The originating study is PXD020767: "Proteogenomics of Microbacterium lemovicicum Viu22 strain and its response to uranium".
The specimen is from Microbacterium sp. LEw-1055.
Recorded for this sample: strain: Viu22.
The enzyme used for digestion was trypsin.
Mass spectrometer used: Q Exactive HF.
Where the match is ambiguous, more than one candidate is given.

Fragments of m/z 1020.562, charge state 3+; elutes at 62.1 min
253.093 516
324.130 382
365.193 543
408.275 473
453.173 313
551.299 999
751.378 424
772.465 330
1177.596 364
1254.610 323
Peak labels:
772.465: y7
551.299: b5
751.378: b7 +EA
1177.596: b12
253.093: internal-HD
324.130: internal-AHD
453.173: internal-AHDE
Sequence: VKAHDEANAAGIGDLVLINETRPLSATKR
Conf.: toss-up, 60%
Could also be: none of these, toss-up, 40%
Observed mass: 3058.664 Da